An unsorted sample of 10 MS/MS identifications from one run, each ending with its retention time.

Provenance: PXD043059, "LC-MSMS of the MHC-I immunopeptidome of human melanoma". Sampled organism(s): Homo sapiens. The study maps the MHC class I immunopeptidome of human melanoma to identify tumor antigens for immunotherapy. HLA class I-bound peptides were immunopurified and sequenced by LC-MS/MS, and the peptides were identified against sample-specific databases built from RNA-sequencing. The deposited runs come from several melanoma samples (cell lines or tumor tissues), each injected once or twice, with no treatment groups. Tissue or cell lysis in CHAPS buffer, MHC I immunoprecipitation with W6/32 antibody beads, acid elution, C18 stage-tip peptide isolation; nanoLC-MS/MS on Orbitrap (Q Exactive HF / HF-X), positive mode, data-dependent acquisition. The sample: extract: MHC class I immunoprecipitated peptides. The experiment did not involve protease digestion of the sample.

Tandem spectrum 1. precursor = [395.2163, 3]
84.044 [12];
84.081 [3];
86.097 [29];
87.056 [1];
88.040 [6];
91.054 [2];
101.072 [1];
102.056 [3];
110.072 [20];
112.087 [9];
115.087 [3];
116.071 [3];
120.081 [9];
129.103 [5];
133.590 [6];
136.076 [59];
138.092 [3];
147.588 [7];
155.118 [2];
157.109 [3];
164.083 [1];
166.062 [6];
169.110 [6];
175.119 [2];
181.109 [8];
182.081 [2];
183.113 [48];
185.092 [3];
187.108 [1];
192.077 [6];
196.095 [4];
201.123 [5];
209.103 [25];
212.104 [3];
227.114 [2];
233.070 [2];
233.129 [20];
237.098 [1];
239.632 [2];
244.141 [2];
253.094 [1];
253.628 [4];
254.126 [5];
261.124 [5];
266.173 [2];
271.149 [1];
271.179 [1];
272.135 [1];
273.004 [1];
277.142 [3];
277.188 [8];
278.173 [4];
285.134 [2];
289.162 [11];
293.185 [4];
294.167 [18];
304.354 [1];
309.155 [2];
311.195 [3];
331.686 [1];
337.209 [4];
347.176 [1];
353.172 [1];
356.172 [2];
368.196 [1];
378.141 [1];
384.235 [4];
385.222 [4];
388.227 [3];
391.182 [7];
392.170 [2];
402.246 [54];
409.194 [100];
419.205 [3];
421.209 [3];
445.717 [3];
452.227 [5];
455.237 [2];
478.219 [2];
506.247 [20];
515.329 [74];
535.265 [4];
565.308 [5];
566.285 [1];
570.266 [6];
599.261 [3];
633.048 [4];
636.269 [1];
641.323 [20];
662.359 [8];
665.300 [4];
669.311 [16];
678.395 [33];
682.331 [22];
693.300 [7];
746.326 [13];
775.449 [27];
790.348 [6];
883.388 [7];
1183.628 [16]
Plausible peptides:
#1 RHDPYINRI, very strong, 99%
Marked peaks: b3 = 409.194; y4 = 515.329; Imm-Y = 136.076; y3 = 402.246; y5 = 678.395; Imm-L/I = 86.097; y6 = 775.449; b4 = 506.247; internal-PY-CO = 233.129; Imm-H = 110.072; b2 = 294.167; prec = 1183.628; b5 = 669.311; Imm-R-NH3 = 112.087; b2 2+ = 147.588; b3-H2O = 391.182; Imm-D = 88.040; internal-PY = 261.124; y3-NH3 = 385.222; b4 2+ = 253.628; b3-H2O 2+ = 196.095; y3-H2O = 384.235; b2-NH3 = 277.142; y6 2+ = 388.227; a2 = 266.173; b3-NH3 = 392.170; internal-HD = 253.094; y2-NH3 = 271.179; Imm-N = 87.056
Retention time: 38.5 min

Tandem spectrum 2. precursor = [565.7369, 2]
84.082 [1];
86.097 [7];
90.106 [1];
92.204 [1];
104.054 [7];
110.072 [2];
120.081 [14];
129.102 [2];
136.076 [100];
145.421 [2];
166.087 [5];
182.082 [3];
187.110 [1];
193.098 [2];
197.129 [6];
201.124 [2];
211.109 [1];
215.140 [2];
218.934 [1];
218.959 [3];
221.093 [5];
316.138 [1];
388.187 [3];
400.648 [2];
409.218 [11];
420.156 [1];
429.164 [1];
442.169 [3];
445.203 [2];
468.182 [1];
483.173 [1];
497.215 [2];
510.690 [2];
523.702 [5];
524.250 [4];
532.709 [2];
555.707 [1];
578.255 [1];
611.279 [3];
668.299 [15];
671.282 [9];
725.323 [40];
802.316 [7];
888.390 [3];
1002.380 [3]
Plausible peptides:
#1 HTVADM(+15.99)MYF, strong, 95%
Marked peaks: Imm-Y = 136.076; Imm-F = 120.081; b4 = 409.218; b6 = 671.282; b7 = 802.316; Imm-M = 104.054; y1 = 166.087; b5 = 524.250; internal-TV = 201.124; Imm-H = 110.072
Retention time: 69.0 min

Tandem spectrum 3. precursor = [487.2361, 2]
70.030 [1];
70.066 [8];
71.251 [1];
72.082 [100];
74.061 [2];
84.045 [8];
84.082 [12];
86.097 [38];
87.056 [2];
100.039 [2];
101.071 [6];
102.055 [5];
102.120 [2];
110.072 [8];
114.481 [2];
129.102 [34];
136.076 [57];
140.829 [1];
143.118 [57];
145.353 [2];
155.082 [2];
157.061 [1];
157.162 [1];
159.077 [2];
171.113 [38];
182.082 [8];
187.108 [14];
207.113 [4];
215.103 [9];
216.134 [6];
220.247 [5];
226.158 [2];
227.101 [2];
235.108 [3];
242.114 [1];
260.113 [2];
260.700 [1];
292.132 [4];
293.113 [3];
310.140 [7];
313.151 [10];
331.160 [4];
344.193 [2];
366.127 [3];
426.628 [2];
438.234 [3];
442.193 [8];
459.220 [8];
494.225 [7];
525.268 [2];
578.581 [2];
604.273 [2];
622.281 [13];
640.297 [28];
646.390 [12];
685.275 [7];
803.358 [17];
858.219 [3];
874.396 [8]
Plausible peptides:
#1 VAYDSKQY, very strong, 99%
Marked peaks: Imm-V = 72.082; a2 = 143.118; Imm-Y = 136.076; b2 = 171.113; y5 = 640.297; y6 = 803.358; y5-H2O = 622.281; Imm-K-NH3 = 84.082; internal-DSK-H2O = 313.151; Imm-Q-NH3 = 84.045; y7 = 874.396; y1 = 182.082; internal-DSKQ = 459.220; internal-YDSK = 494.225; y2 = 310.140; Imm-Q = 101.071; internal-SK = 216.134; internal-DSK = 331.160; y2-H2O = 292.132; internal-AY-CO = 207.113; internal-AY = 235.108; y3 = 438.234; y2-NH3 = 293.113; y4 = 525.268; internal-SKQ = 344.193
Retention time: 33.9 min

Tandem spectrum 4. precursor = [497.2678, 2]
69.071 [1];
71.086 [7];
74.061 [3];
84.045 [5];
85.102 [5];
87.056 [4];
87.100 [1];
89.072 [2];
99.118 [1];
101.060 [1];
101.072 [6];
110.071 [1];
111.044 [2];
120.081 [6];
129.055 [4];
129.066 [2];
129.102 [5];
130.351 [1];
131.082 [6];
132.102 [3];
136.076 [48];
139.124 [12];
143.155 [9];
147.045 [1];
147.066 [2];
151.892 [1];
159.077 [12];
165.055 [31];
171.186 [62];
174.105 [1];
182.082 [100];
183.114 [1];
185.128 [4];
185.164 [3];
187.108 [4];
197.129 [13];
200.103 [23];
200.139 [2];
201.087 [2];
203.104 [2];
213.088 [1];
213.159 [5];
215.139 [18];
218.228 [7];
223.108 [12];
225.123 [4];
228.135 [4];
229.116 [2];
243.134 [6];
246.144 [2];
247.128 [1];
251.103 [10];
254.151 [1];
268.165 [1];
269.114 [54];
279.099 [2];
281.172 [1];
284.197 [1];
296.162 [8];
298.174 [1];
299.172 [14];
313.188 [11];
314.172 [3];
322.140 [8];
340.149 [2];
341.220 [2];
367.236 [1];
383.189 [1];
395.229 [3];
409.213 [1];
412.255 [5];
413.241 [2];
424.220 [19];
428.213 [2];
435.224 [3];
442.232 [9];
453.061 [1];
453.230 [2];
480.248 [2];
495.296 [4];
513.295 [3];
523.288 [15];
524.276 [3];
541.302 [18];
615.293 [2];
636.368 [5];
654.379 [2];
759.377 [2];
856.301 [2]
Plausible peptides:
#1 EIAQVIASY, very strong, 99%
Marked peaks: y1 = 182.082; y2 = 269.114; Imm-Y = 136.076; internal-AQ = 200.103; b4-H2O = 424.220; b5 = 541.302; a2 = 215.139; b5-H2O = 523.288; internal-AQV = 299.172; internal-AS = 159.077; internal-IAQ = 313.188; y2-H2O = 251.103; b4 = 442.232; y3-H2O = 322.140; b3-H2O = 296.162; internal-AS-CO = 131.082; Imm-Q = 101.072; b2 = 243.134; internal-IAQV = 412.255; internal-VI = 213.159; b6-H2O = 636.368; Imm-E-H2O = 84.045; b2-H2O = 225.123; internal-IA = 185.128; internal-QV = 228.135; b5-NH3 = 524.276; internal-VI-CO = 185.164; y4-H2O = 435.224; b3 = 314.172; b6 = 654.379; y3 = 340.149; internal-QV-CO = 200.139; y4 = 453.230; internal-QVI = 341.220; internal-VIA = 284.197
Retention time: 77.4 min

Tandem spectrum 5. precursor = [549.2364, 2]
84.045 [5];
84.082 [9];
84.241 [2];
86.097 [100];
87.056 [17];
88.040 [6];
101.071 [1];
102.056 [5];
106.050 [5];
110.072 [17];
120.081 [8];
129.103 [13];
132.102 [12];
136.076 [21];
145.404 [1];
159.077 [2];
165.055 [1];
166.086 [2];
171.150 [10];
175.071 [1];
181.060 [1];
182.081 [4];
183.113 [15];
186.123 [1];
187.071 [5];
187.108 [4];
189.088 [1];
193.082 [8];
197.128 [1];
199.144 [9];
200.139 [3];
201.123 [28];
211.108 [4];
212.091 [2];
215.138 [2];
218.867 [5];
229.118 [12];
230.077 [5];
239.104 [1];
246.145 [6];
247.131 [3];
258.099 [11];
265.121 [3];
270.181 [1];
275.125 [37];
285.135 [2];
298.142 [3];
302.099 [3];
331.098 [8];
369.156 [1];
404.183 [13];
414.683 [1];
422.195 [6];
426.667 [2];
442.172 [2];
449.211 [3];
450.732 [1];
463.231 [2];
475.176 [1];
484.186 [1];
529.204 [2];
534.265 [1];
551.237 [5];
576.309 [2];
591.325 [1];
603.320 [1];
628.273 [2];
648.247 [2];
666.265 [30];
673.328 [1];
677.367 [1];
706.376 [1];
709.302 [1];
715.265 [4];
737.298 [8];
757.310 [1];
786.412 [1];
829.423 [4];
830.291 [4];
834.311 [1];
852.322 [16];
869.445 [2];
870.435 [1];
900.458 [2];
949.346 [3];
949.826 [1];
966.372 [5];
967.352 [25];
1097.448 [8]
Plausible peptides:
#1 HHFEDADNI, very strong, 99%
Marked peaks: Imm-L/I = 86.097; b2 = 275.125; b5 = 666.265; Imm-H = 110.072; Imm-N = 87.056; b7 = 852.322; b3-H2O = 404.183; y1 = 132.102; y2-NH3 = 229.118; Imm-F = 120.081; b6 = 737.298; Imm-D = 88.040; b3 = 422.195; y2 = 246.145; Imm-E-H2O = 84.045; Imm-E = 102.056; b4 = 551.237; internal-DA = 187.071; b8 = 966.372; internal-DN = 230.077; internal-DAD = 302.099; b8-NH3 = 949.346; a2 = 247.131; b7 2+ = 426.667; internal-HFED = 529.204; internal-DA-CO = 159.077; internal-HF = 285.135; b5-H2O = 648.247; b7-H2O = 834.311; b8-NH3 2+ = 475.176; a6 = 709.302; b6 2+ = 369.156
Retention time: 38.4 min

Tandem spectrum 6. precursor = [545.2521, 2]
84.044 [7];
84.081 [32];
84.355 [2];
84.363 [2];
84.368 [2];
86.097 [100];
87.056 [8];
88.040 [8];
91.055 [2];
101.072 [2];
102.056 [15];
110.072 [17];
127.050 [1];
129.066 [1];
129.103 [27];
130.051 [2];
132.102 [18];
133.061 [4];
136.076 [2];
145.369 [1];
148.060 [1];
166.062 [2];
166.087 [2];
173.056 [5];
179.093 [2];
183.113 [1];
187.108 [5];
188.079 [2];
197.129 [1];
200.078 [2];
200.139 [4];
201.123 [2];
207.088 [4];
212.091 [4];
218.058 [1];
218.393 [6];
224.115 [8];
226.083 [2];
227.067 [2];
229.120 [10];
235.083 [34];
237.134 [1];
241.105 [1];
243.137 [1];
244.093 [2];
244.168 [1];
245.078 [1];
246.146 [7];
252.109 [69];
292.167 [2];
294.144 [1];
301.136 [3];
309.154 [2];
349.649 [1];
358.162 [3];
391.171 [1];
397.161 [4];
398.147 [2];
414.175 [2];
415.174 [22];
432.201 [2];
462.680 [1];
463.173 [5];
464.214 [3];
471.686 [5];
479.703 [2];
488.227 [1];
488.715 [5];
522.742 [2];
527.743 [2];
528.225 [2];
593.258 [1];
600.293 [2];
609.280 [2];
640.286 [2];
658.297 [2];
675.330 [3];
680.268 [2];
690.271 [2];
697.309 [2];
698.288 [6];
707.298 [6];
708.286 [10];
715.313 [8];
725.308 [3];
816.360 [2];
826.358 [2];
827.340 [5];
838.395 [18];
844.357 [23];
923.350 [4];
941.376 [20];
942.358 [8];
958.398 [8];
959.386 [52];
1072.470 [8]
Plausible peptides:
#1 NHYKGDENI, very strong, 99%
Marked peaks: Imm-L/I = 86.097; b2 = 252.109; b2-NH3 = 235.083; Imm-K-NH3 = 84.081; b7 = 844.357; b3 = 415.174; b8-NH3 = 941.376; y7 = 838.395; y1 = 132.102; Imm-H = 110.072; Imm-E = 102.056; y2-NH3 = 229.120; b6 = 715.313; a1 = 87.056; b8 = 958.398; Imm-D = 88.040; a2 = 224.115; y2 = 246.146; Imm-E-H2O = 84.044; b6-NH3 = 698.288; internal-GD = 173.056; b7-NH3 = 827.340; b3-H2O = 397.161; y6 = 675.330; internal-YKGD = 464.214; b6 2+ = 358.162; Imm-Y = 136.076; internal-YK = 292.167; b3-NH3 = 398.147; b5 = 600.293; b6-H2O = 697.309; b7-NH3 2+ = 414.175; b7-H2O = 826.358; internal-EN = 244.093; a7 = 816.360; internal-EN-H2O = 226.083; y6-NH3 = 658.297; b8 2+ = 479.703; internal-DE-H2O = 227.067; b6-NH3 2+ = 349.649; y8 2+ = 488.227; internal-DE = 245.078
Retention time: 23.8 min

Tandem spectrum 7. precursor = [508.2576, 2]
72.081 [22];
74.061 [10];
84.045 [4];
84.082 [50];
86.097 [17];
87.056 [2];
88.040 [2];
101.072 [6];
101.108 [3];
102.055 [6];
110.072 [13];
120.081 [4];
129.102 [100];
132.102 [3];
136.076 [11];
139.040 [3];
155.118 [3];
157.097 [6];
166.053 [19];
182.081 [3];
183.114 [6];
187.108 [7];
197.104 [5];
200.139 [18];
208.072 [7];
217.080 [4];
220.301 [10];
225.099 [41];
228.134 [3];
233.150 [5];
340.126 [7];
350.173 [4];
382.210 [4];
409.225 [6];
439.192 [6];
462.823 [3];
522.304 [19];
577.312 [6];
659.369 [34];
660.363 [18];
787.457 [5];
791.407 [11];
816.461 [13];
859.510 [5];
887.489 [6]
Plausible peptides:
#1 SHDVKTDTL, very strong, 99%
Marked peaks: Imm-K-NH3 = 84.082; b2 = 225.099; y6-NH3 = 659.369; Imm-V = 72.081; Imm-L/I = 86.097; Imm-H = 110.072; Imm-T = 74.061; b3 = 340.126; b4 = 439.192; a2 = 197.104; y2 = 233.150; y1 = 132.102; Imm-K = 101.108; Imm-D = 88.040
Retention time: 28.5 min

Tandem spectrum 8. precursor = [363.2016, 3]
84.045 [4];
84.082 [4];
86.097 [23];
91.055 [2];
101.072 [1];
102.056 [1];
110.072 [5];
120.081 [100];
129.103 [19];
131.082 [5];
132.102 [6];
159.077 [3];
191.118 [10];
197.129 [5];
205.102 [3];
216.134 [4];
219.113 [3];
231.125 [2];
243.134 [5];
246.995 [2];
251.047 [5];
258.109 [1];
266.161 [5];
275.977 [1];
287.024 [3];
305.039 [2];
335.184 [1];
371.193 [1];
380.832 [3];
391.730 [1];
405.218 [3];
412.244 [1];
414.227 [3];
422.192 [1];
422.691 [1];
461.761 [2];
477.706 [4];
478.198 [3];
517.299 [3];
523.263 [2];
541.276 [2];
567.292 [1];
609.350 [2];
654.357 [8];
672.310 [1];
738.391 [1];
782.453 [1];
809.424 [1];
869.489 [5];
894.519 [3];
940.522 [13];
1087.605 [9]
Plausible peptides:
#1 FASKHKQEI, very strong, 99%
Marked peaks: Imm-F = 120.081; Imm-L/I = 86.097; y8 = 940.522; a2 = 191.118; y5 = 654.357; y1 = 132.102; Imm-H = 110.072; internal-AS-CO = 131.082; y7 = 869.489; internal-KH = 266.161; y2-H2O = 243.134; Imm-E-H2O = 84.045; internal-SK = 216.134; Imm-K-NH3 = 84.082; b7 2+ = 414.227; internal-AS = 159.077; y4 = 517.299; b2 = 219.113; y8-H2O 2+ = 461.761; internal-HKQE = 523.263; y3-H2O = 371.193; internal-QE = 258.109; Imm-Q = 101.072; Imm-E = 102.056; y6 = 782.453; y6 2+ = 391.730
Retention time: 17.9 min

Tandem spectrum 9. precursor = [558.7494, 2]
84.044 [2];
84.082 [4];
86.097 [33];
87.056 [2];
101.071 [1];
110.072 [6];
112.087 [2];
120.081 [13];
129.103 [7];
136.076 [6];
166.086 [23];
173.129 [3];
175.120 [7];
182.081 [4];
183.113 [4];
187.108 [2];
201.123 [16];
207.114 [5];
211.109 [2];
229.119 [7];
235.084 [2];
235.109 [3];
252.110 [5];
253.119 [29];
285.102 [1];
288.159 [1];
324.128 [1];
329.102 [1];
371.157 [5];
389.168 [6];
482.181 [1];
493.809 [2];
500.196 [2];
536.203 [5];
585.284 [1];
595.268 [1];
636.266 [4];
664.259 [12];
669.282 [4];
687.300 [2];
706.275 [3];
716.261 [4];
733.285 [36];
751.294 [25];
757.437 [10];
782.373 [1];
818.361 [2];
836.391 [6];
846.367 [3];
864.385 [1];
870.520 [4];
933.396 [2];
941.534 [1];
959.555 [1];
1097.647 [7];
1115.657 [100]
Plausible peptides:
#1 NHHM(+15.99)QSISF, very strong, 99%
Marked peaks: b6-H2O = 733.285; Imm-L/I = 86.097; y2 = 253.119; b6 = 751.294; y1 = 166.086; internal-SI = 201.123; Imm-F = 120.081; b5 = 664.259; b3 = 389.168; Imm-H = 110.072; b4 = 536.203; b2 = 252.110; b3-H2O = 371.157; internal-SI-H2O = 183.113; a5 = 636.266; b7-H2O = 846.367; y2-H2O = 235.109; internal-SI-CO = 173.129; Imm-Q-NH3 = 84.044; b6-CH4SO = 687.300; a1 = 87.056; b2-NH3 = 235.084; b8-H2O = 933.396; internal-HM(+15.99)QS = 500.196; b7 = 864.385; Imm-Q = 101.071; internal-HM(+15.99) = 285.102
Retention time: 41.3 min

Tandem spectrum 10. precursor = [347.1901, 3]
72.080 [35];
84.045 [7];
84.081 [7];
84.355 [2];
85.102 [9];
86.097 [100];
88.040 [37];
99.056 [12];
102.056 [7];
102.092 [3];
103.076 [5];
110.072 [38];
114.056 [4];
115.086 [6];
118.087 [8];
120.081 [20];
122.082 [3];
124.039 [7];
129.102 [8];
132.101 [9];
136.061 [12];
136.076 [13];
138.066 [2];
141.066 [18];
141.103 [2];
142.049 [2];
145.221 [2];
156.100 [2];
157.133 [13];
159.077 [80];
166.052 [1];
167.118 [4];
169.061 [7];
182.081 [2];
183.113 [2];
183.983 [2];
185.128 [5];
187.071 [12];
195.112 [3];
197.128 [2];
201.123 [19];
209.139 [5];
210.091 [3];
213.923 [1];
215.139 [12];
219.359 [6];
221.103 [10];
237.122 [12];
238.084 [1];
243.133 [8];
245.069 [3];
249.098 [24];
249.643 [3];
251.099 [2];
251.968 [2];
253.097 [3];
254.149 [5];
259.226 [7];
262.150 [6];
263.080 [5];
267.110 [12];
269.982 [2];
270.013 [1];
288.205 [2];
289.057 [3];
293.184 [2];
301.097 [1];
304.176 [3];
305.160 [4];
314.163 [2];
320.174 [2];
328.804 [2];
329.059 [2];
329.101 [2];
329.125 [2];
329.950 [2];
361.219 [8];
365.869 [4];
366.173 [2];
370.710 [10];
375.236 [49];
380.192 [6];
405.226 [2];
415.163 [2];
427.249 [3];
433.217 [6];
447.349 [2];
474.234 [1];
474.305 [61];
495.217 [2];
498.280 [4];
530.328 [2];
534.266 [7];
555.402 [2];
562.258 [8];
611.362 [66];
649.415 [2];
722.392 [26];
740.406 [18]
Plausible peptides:
#1 DAIEHVSRI, very strong, 99%
Marked peaks: Imm-L/I = 86.097; a2 = 159.077; y5 = 611.362; y4 = 474.305; y3 = 375.236; Imm-H = 110.072; a1 = 88.040; Imm-V = 72.080; y6-H2O = 722.392; internal-EH-H2O = 249.098; y6 = 740.406; internal-AI-CO = 157.133; b2 = 187.071; internal-IE-CO = 215.139; internal-EH = 267.110; y6 2+ = 370.710; y1 = 132.101; internal-IE = 243.133; Imm-E = 102.056; Imm-E-H2O = 84.045; b2-H2O = 169.061; internal-IEH = 380.192; internal-AI = 185.128; y7 2+ = 427.249; y2 = 288.205
Retention time: 46.5 min